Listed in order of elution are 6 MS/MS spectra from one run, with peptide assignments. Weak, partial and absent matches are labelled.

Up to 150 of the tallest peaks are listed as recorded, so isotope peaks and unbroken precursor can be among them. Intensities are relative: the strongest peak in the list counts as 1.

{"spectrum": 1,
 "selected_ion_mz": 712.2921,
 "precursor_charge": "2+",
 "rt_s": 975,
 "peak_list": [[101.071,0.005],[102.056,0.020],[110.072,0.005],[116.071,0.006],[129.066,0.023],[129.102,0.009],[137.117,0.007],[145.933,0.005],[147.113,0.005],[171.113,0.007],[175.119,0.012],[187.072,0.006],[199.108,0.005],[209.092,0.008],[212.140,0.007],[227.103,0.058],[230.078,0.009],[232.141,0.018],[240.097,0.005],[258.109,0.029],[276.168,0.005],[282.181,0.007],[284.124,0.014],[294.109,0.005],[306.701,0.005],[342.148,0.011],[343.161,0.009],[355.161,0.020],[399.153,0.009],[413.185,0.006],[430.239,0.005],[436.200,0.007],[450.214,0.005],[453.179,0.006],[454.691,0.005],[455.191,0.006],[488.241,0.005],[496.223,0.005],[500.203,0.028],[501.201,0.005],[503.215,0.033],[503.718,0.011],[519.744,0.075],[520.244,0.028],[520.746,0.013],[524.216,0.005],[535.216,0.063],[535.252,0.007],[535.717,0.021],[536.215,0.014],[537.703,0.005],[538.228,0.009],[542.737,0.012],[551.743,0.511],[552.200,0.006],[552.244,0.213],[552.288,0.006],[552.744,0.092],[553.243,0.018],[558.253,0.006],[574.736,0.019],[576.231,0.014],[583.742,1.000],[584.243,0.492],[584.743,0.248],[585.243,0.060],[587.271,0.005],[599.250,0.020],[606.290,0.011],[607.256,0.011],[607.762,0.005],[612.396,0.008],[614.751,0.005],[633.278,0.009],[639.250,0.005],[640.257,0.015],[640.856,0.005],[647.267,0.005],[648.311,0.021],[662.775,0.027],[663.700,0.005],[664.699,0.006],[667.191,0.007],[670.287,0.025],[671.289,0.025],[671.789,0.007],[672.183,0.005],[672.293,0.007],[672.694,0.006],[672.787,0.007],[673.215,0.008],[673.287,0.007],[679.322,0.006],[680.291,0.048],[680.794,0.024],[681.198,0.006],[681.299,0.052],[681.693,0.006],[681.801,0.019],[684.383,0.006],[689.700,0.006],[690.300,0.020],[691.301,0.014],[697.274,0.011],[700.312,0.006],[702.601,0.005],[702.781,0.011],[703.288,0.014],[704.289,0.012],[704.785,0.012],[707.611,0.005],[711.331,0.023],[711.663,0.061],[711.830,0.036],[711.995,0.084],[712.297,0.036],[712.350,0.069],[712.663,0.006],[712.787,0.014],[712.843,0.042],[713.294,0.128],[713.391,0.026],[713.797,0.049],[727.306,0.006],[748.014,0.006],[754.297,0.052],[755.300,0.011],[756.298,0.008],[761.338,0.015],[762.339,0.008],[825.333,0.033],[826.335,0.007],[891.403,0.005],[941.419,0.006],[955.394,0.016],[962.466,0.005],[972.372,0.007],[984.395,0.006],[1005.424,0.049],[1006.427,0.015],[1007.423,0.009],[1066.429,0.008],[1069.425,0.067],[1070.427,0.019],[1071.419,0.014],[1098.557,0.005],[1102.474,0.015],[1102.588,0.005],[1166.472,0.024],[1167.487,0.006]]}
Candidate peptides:
- AGEPPM[Oxidation]AGGGMGM[Dioxidation]GR (45%)
- AGEPPM[Oxidation]AGGGM[Dioxidation]GMGR (45%)
Same sequence; the site is what is uncertain.
Protein's organism: Drosophila melanogaster
Precursor neutral mass: 1422.570 Da
Peaks accounted for for the leading candidate: y12++ = 583.742, y12-CH4SO++ = 551.743, y12++ M+1 = 584.243, y12++ M+2 = 584.743, y12-CH4SO++ M+1 = 552.244, y12-CH4SO++ M+2 = 552.744, y11+ = 1069.425, y11++ = 535.216, y12++ M+3 = 585.243, internal EP = 227.103, y8+ = 754.297, y11-CH4SO+ = 1005.424, precursor-CH4SO++ = 680.291, precursor++ = 712.297, y11-CH4SO++ = 503.215, y9+ = 825.333, b3+ = 258.109, b7+ = 670.287, precursor-CH4SO++ M+1 = 680.794, y12+ = 1166.472, b2+ = 129.066, y11++ M+1 = 535.717, b6+ = 599.250, imm. E = 102.056, b4+ = 355.161, y11+ M+1 = 1070.427, y12-CH4SO++ M+3 = 553.243, y2+ = 232.141, y11-CH4SO+ M+1 = 1006.427, y12-CH4SO+ = 1102.474, y6+ = 640.257, internal GEP = 284.124, y11++ M+2 = 536.215, precursor-H2O++ = 703.288, y1+ = 175.119, y7+ = 697.274, y11-CH4SO++ M+1 = 503.718, internal PPM[Oxidation] = 342.148, y8+ M+1 = 755.300, b7-CH4SO+ = 606.290, y11-CH4SO+ M+2 = 1007.423, y8+ M+2 = 756.298, internal EP-H2O = 209.092, b6-CH4SO+ = 535.252, y9+ M+1 = 826.335, y10+ = 972.372, internal GE = 187.072, internal PPM[Oxidation]A = 413.185, b8+ = 727.306, internal EP-CO = 199.108, b3-H2O+ = 240.097, a2+ = 101.071

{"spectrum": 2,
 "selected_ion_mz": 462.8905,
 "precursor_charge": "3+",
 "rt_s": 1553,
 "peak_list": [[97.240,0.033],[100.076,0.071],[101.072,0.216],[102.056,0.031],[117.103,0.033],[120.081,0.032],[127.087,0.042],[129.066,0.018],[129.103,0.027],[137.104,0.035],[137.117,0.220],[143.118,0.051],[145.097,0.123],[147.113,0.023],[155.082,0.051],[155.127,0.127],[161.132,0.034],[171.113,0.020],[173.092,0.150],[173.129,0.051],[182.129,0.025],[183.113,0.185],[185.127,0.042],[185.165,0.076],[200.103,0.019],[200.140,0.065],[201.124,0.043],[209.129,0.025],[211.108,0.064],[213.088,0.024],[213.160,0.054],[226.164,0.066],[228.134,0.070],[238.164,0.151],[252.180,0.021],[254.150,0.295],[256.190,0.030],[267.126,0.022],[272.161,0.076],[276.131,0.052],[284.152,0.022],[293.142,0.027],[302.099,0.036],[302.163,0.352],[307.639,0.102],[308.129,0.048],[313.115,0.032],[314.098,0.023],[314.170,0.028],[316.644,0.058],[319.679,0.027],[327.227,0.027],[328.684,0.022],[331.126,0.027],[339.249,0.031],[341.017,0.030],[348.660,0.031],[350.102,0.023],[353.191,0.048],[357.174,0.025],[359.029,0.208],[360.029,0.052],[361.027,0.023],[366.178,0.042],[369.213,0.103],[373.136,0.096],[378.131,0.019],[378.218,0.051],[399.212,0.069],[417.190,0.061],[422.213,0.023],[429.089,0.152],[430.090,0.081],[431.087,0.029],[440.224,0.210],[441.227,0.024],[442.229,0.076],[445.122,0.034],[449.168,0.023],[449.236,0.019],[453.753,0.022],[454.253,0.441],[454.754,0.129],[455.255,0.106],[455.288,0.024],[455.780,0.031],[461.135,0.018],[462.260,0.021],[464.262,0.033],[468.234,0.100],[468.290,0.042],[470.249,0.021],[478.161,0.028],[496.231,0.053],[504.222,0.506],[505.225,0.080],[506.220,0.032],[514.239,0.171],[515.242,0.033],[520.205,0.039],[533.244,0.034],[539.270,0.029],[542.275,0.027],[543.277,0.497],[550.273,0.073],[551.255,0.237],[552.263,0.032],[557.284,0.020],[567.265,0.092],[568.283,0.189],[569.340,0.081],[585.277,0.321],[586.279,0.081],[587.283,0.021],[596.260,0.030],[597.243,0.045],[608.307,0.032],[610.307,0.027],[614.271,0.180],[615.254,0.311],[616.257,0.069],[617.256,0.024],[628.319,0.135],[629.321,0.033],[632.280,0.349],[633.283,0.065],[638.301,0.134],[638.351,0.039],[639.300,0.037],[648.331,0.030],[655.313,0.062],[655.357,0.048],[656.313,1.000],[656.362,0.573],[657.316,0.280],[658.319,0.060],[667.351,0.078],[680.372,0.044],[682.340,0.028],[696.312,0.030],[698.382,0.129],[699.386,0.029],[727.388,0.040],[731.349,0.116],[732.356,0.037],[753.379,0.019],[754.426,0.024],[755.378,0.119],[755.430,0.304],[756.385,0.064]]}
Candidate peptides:
- K[Label:13C(6)15N(2)]FDDAAVQSDM[Oxidation]K[Label:13C(6)15N(2)] (99%)
Monoisotopic mass: 1385.6468 Da
Precursor error: +2.1 ppm
Protein's organism: Drosophila melanogaster
Precursor neutral mass: 1385.650 Da
Peaks accounted for: b6+ = 656.313, y4+ = 504.222, y2+ = 302.163, y5+ = 632.280, b5+ = 585.277, y5-NH3+ = 615.254, b6+ M+1 = 657.316, y1-H2O+ = 137.117, imm. Q = 101.072, y4-CH4SO+ = 440.224, y5-CH4SO+ = 568.283, y5-H2O+ = 614.271, b4+ = 514.239, y2-CH4SO+ = 238.164, a6+ = 628.319, b6-H2O+ = 638.301, y1+ = 155.127, b7+ = 755.378, y6+ = 731.349, y5-H2O++ = 307.639, internal DDAA = 373.136, b5-H2O+ = 567.265, b5+ M+1 = 586.279, y4+ M+1 = 505.225, y6-CH4SO+ = 667.351, b8++ = 442.229, y5-NH3+ M+1 = 616.257, b3+ = 399.212, y5+ M+1 = 633.283, b7+ M+1 = 756.385, y3+ = 417.190, b6+ M+2 = 658.319, y5++ = 316.644, b4-H2O+ = 496.231, y5-NH3++ = 308.129, y3-CH4SO+ = 353.191, y6++ = 366.178, a7+ = 727.388, b6-H2O+ M+1 = 639.300, y6+ M+1 = 732.356, internal DDA = 302.099, a6+ M+1 = 629.321, b4+ M+1 = 515.242, internal QSD-H2O = 313.115, imm. F = 120.081, a2+ = 256.190, internal QSDM[Oxidation] = 478.161, b5++ = 293.142, internal QSD = 331.126, y6-H2O++ = 357.174, y5-NH3+ M+2 = 617.256, y4-CH4SO+ M+1 = 441.227, internal FDDA = 449.168, internal SDM[Oxidation] = 350.102, y2-H2O+ = 284.152, b5+ M+2 = 587.283, a5+ = 557.284, internal FDD = 378.131

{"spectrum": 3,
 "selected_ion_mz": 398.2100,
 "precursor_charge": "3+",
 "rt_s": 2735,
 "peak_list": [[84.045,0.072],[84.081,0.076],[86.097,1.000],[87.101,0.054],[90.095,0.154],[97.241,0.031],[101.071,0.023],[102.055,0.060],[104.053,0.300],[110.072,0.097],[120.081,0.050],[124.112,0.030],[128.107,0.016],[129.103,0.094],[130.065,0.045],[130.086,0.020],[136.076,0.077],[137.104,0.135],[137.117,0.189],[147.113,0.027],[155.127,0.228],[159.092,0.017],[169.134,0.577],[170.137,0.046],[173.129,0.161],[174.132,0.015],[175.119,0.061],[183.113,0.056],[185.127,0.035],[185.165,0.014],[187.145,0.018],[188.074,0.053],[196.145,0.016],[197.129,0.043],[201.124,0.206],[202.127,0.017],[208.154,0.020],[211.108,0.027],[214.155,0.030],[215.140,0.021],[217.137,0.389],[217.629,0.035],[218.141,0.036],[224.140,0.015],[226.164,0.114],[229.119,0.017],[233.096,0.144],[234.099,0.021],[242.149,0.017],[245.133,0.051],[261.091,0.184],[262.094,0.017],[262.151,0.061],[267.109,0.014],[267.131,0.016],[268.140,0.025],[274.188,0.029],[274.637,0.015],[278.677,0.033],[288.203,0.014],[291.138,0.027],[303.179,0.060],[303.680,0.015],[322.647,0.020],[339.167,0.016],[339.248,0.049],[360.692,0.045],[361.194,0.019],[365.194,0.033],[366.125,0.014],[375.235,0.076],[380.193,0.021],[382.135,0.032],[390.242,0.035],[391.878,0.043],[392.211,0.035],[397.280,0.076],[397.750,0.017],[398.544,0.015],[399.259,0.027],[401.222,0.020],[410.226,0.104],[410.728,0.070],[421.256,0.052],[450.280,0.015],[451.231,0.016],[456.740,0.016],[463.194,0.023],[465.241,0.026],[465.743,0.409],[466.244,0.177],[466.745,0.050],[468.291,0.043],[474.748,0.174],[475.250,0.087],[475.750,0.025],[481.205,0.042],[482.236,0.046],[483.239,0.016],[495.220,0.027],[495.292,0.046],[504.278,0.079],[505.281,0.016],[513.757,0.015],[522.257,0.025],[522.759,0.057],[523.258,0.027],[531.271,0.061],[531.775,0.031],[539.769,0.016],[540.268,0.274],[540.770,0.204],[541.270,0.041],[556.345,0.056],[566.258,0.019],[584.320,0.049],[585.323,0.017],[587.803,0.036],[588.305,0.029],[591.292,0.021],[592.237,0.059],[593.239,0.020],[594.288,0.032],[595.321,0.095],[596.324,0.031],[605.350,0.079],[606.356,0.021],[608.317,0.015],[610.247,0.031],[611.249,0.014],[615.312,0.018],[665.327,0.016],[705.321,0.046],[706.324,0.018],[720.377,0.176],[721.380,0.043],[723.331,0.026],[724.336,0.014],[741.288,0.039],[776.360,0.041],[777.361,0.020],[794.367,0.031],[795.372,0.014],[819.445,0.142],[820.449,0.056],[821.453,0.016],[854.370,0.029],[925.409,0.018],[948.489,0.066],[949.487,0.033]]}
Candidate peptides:
- LMEVDHEIAK[Label:13C(6)15N(2)] (99%)
Monoisotopic mass: 1191.6049 Da
Precursor error: +2.7 ppm
Precursor neutral mass: 1191.608 Da
Peaks accounted for: imm. L/I = 86.097, y8-H2O++ = 465.743, a2+ = 217.137, imm. M = 104.053, y9++ = 540.268, y1+ = 155.127, internal EV-CO = 201.124, y9++ M+1 = 540.770, y1-H2O+ = 137.117, internal ME = 261.091, y8-H2O++ M+1 = 466.244, y6+ = 720.377, y8++ = 474.748, internal ME-CO = 233.096, y7+ = 819.445, y2+ = 226.164, y7++ = 410.226, imm. H = 110.072, y8++ M+1 = 475.250, y5+ = 605.350, imm. E-H2O = 84.045, y7++ M+1 = 410.728, y8+ = 948.489, y5++ = 303.179, imm. E = 102.055, y7+ M+1 = 820.449, imm. L/I M+1 = 87.101, b2+ = 245.133, y8-H2O++ M+2 = 466.745, y3+ = 339.248, y6++ = 360.692, y6+ M+1 = 721.380, y4+ = 468.291, internal EVDH = 481.205, y9++ M+2 = 541.270, a2+ M+1 = 218.141, internal IA = 185.127, y8+ M+1 = 949.487, internal DHE = 382.135, b7+ = 854.370, internal DHEI = 495.220, internal EV-H2O = 211.108, y8++ M+2 = 475.750, y5+ M+1 = 606.356, internal ME-CO M+1 = 234.099, internal HEI = 380.193, y7-H2O++ = 401.222, y2-H2O+ = 208.154, y6++ M+1 = 361.194, internal ME M+1 = 262.094, internal EV = 229.119, internal EV-CO M+1 = 202.127, internal HEIA = 451.231, y7+ M+2 = 821.453, y5++ M+1 = 303.680, y4-H2O+ = 450.280, internal HE = 267.109

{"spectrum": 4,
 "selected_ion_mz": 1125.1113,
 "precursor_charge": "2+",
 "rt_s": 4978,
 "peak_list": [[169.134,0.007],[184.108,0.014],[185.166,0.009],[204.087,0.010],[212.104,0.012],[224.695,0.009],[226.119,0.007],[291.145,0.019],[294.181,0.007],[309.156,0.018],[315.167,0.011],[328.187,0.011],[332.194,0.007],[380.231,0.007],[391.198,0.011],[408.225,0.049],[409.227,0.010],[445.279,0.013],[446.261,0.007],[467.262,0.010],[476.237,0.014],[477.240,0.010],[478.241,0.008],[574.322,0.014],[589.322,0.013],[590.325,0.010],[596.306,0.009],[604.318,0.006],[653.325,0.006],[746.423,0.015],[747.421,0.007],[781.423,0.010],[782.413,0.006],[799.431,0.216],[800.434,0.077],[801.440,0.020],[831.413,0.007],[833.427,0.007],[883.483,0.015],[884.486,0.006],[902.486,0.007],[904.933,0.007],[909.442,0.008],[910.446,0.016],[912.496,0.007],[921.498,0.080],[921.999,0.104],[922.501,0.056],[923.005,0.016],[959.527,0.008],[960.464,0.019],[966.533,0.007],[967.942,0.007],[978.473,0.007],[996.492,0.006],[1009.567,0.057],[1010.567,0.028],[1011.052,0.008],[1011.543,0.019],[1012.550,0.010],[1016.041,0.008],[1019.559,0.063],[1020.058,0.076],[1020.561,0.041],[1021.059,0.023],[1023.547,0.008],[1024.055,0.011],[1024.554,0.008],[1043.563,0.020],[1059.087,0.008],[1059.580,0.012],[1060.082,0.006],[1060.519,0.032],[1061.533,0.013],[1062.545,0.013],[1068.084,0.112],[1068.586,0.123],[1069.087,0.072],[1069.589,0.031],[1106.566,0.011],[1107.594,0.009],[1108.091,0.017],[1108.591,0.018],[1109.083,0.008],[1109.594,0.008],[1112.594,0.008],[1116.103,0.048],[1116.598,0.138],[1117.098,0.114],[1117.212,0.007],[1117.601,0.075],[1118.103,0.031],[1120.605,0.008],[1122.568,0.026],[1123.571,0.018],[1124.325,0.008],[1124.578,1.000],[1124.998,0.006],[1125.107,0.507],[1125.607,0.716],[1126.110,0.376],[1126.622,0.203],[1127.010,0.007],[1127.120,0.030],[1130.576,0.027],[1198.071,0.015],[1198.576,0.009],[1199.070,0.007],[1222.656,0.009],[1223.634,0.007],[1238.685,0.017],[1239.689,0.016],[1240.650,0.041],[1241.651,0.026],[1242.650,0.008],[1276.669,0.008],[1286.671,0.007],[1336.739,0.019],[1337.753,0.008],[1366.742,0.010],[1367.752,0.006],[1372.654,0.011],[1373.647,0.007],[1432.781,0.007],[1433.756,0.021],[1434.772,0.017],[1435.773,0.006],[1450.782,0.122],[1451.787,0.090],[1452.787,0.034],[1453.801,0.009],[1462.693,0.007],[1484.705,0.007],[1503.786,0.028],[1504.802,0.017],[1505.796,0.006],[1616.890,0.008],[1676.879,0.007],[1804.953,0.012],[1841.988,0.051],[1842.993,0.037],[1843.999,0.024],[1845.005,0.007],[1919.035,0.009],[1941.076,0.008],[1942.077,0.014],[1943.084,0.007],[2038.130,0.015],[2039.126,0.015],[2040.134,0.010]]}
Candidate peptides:
- NPPVPQLHQTQPIPQQ[Deamidated]LQGK (80%)
- NPPVPQLHQTQPIPQ[Deamidated]QLQGK (10%)
- NPPVPQLHQTQPIPQQLQ[Deamidated]GK (10%)
Same sequence; the site is what is uncertain.
Protein's organism: Drosophila melanogaster
Precursor neutral mass: 2248.208 Da
Peaks accounted for for the leading candidate: precursor++ M+1 = 1125.607, precursor++ = 1125.107, precursor++ M+2 = 1126.110, y7+ = 799.431, precursor-NH3++ = 1116.598, y19++ M+1 = 1068.586, b13+ = 1450.782, precursor-NH3++ M+1 = 1117.098, y19++ = 1068.084, y16++ M+1 = 921.999, b13+ M+1 = 1451.787, y16++ = 921.498, y7+ M+1 = 800.434, y18++ M+1 = 1020.058, precursor-NH3++ M+2 = 1117.601, y19++ M+2 = 1069.087, y18++ = 1019.559, y9+ = 1009.567, y16++ M+2 = 922.501, y16+ = 1841.988, b4+ = 408.225, precursor-H2O++ = 1116.103, b11+ = 1240.650, y18++ M+2 = 1020.561, y16+ M+1 = 1842.993, b13+ M+2 = 1452.787, y19++ M+3 = 1069.589, precursor-NH3++ M+3 = 1118.103, y13+ = 1503.786, y9+ M+1 = 1010.567, b11+ M+1 = 1241.651, y16+ M+2 = 1843.999, y18++ M+3 = 1021.059, b13-NH3+ = 1433.756, b19-NH3++ = 1043.563, y7+ M+2 = 801.440, b9+ = 1011.543, b3-H2O+ = 291.145, b3+ = 309.156, y13+ M+1 = 1504.802, y11+ = 1238.685, b13-NH3+ M+1 = 1434.772, y11+ M+1 = 1239.689, y16++ M+3 = 923.005, y18+ M+1 = 2039.126, b7+ = 746.423, y18+ = 2038.130, b8+ = 883.483, y17+ M+1 = 1942.077, y5+ = 574.322, a2+ = 184.108, y4+ = 445.279, b16+ = 1804.953, b2+ = 212.104, y19-NH3++ = 1059.580, b18++ M+1 = 1024.055, y3-NH3+ = 315.167, b4-NH3+ = 391.198, y18+ M+2 = 2040.134, b9+ M+1 = 1012.550, b4+ M+1 = 409.227, y12+ = 1366.742, b13+ M+3 = 1453.801, internal PQQ[Deamidated]LQ = 596.306, b11-H2O+ = 1222.656, y17+ = 1941.076, b17++ = 959.527, b18++ M+2 = 1024.554, y19-H2O++ = 1059.087, b10+ = 1112.594, b18++ = 1023.547, y10-NH3+ = 1120.605, y14+ = 1616.890, b11+ M+2 = 1242.650, y18-NH3++ = 1011.052, b7+ M+1 = 747.421, internal PQ = 226.119, y16+ M+3 = 1845.005, b11-NH3+ = 1223.634, a4+ = 380.231, y3+ = 332.194, y16-H2O++ = 912.496, internal PPV = 294.181, y17+ M+2 = 1943.084, b13-H2O+ = 1432.781, b13-NH3+ M+2 = 1435.773, b8+ M+1 = 884.486, y12+ M+1 = 1367.752, y13+ M+2 = 1505.796, y19-NH3++ M+1 = 1060.082, internal PQLHQ = 604.318, y7-NH3+ = 782.413, internal PQQ[Deamidated]LQG = 653.325

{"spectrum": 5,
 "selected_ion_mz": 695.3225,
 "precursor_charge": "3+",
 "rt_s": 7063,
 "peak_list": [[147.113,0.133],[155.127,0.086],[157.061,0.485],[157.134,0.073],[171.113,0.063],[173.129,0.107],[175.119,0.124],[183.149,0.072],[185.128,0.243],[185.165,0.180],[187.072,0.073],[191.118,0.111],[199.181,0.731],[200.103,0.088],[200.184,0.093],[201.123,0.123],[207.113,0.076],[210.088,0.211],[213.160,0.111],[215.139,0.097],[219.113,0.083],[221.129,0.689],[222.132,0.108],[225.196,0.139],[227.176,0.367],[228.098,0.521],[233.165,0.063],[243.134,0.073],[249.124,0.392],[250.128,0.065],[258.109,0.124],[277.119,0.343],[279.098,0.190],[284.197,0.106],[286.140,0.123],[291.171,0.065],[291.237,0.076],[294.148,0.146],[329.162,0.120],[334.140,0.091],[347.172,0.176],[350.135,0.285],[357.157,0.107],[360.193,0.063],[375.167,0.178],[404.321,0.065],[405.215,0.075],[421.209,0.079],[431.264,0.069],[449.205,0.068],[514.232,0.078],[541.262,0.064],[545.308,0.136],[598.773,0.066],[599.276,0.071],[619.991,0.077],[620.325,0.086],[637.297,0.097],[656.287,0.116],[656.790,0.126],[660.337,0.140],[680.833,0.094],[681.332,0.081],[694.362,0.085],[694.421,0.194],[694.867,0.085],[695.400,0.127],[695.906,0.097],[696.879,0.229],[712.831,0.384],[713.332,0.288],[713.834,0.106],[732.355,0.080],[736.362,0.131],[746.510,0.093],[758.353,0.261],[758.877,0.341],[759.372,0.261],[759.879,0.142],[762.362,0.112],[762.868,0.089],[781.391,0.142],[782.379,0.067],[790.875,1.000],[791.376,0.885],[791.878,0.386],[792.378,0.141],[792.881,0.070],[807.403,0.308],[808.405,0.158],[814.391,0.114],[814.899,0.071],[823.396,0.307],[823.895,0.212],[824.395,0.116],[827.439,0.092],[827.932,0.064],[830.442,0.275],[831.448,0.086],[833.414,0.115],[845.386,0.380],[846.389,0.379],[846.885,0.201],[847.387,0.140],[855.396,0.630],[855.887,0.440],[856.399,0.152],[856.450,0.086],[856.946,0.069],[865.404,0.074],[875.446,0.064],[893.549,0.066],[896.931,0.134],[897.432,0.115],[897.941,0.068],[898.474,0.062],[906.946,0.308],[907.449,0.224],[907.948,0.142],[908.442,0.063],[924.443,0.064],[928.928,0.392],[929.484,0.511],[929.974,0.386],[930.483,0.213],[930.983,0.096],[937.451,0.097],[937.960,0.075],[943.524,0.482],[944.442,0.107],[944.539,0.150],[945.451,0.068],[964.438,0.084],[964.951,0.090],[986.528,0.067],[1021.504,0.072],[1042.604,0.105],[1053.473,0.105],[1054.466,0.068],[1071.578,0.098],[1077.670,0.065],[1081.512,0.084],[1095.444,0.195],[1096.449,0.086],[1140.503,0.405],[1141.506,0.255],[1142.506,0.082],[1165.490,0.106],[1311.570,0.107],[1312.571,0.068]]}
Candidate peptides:
- [Acetyl]-GGAFEGVIDDHVSPFGYM[Oxidation]K (85%)
Monoisotopic mass: 2082.9357 Da
Precursor error: +4.8 ppm
Protein's organism: Drosophila melanogaster
Precursor neutral mass: 2082.946 Da
Peaks accounted for: y14++ = 790.875, y14++ M+1 = 791.376, y15++ = 855.396, b3+ = 228.098, b2+ = 157.061, b11+ = 1140.503, y16++ = 928.928, y14++ M+2 = 791.878, y12++ = 712.831, y7+ = 845.386, y7+ M+1 = 846.389, y2-NH3+ = 277.119, y14-CH4SO++ = 758.877, y15-CH4SO++ = 823.396, y12++ M+1 = 713.332, y14-CH4SO++ M+1 = 759.372, y6+ = 758.353, b11+ M+1 = 1141.506, y15-CH4SO++ M+1 = 823.895, b3-H2O+ = 210.088, b4+ = 375.167, a4+ = 347.172, y2+ = 294.148, y7-CH4SO+ = 781.391, y14-CH4SO++ M+2 = 759.879, y14++ M+3 = 792.378, y7+ M+2 = 847.387, y16-CH4SO++ = 896.931, y1+ = 147.113, y11++ M+1 = 656.790, internal EGV = 286.140, y11++ = 656.287, y15-CH4SO++ M+2 = 824.395, y16-CH4SO++ M+1 = 897.432, y13++ = 762.362, b4-H2O+ = 357.157, y11+ = 1311.570, y12++ M+2 = 713.834, y12-CH4SO++ = 680.833, internal FEG = 334.140, y13++ M+1 = 762.868, a3+ = 200.103, y17++ = 964.438, y9+ = 1081.512, b11+ M+2 = 1142.506, y12-CH4SO++ M+1 = 681.332, y4+ = 514.232, y10++ M+1 = 599.276, y16-CH4SO++ M+2 = 897.941, y11+ M+1 = 1312.571, y10++ = 598.773, y9++ = 541.262

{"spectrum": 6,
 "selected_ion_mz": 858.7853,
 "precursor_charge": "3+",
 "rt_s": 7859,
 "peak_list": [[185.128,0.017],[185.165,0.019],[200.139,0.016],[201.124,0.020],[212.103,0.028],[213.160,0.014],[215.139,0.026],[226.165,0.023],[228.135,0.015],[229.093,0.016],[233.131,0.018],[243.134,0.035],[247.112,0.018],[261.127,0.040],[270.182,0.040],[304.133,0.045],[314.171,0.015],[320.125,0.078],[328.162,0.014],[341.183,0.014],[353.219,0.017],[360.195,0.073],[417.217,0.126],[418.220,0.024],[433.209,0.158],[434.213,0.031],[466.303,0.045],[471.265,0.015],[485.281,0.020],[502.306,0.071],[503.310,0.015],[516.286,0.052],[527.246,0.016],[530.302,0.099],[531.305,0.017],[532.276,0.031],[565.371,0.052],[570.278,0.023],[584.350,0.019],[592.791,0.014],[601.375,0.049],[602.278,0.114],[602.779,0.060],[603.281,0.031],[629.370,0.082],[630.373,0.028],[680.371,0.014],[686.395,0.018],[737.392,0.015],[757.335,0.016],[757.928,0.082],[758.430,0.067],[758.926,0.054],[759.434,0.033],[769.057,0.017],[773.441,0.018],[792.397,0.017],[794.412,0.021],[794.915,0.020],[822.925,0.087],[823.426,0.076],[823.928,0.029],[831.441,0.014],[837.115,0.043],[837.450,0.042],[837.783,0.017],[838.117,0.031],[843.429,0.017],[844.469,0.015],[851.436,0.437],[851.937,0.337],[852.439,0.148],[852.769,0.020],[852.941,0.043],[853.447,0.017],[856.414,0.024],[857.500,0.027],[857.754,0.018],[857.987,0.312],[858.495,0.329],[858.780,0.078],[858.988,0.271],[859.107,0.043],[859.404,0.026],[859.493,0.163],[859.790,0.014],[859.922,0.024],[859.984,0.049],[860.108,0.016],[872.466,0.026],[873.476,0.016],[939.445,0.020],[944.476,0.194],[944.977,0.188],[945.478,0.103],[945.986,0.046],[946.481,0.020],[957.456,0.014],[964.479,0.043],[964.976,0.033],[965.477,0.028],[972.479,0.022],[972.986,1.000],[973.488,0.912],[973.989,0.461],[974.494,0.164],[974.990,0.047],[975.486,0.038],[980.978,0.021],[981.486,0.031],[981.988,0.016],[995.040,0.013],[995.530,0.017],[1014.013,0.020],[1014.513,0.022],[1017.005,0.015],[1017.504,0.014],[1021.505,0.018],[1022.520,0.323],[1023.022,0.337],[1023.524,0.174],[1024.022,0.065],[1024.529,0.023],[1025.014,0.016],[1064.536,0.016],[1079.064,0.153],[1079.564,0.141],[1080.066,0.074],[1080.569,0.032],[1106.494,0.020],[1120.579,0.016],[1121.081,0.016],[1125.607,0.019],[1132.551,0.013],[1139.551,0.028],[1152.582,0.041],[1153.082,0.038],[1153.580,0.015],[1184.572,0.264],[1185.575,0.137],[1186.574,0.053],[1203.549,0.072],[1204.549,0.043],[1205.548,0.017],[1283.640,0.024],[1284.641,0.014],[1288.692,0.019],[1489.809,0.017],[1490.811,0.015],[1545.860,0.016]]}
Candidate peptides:
- LGVM[Oxidation]LVGWGGNNGSTLTAALEANRR isolated at M+1 (90%)
Monoisotopic mass: 2572.3180 Da
Protein's organism: Drosophila melanogaster
Precursor neutral mass: 2573.334 Da (M+1 peak)
Peaks accounted for: y19++ = 972.986, y19++ M+1 = 973.488, y19++ M+2 = 973.989, y17++ = 851.436, y17++ M+1 = 851.937, y20++ M+1 = 1023.022, y20++ = 1022.520, y18++ = 944.476, y18++ M+1 = 944.977, y20++ M+2 = 1023.524, y19++ M+3 = 974.494, y21++ = 1079.064, y17++ M+2 = 852.439, y21++ M+1 = 1079.564, b4+ = 417.217, y18++ M+2 = 945.478, b5+ = 530.302, y16++ = 822.925, b6+ = 629.370, y16++ M+1 = 823.426, y21++ M+2 = 1080.066, internal VM[Oxidation]L = 360.195, a5+ = 502.306, y20++ M+3 = 1024.022, b6-CH4SO+ = 565.371, a6+ = 601.375, y18++ M+3 = 945.986, internal GVM[Oxidation] = 304.133, b5-CH4SO+ = 466.303, y17++ M+3 = 852.941, y19-NH3++ = 964.479, precursor-CH4SO+++ = 837.115, precursor-CH4SO+++ M+1 = 837.450, y22++ = 1152.582, internal M[Oxidation]L = 261.127, b3+ = 270.182, y22++ M+1 = 1153.082, internal LE = 243.134, y19-NH3++ M+1 = 964.976, y21++ M+3 = 1080.569, precursor-CH4SO+++ M+3 = 838.117, y16++ M+2 = 823.928, b6+ M+1 = 630.373, y19-NH3++ M+2 = 965.477, internal TL = 215.139, b8+ = 872.466, b4+ M+1 = 418.220, y20-NH3++ M+1 = 1014.513, y15++ = 794.412, y15++ M+1 = 794.915, y20-NH3++ = 1014.013, internal LV-CO = 185.165, internal VM[Oxidation] = 247.112, internal M[Oxidation]L-CO = 233.131, b7+ = 686.395, b5+ M+1 = 531.305, internal AL = 185.128, precursor-CH4SO+++ M+2 = 837.783, b4-CH4SO+ = 353.219, b8+ M+1 = 873.476, y22-CH4SO++ M+1 = 1121.081, y22-CH4SO++ = 1120.579, internal NN = 229.093, y5-H2O++ = 314.171, a5+ M+1 = 503.310, y14++ = 737.392, y22++ M+2 = 1153.580, internal LV = 213.160, y13++ = 680.371

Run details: Sampled organism(s): Drosophila melanogaster. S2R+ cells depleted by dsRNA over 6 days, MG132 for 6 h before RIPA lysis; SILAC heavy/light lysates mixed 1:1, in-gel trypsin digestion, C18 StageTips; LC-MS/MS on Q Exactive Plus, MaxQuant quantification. The sample: strain: S2R+; material: cells; silac mix: Hakai knockdown (heavy) vs lacZ control knockdown (light), forward. Proteins were proteolysed with trypsin. Peptides were fragmented with HCD and the spectra were recorded on Q Exactive Plus.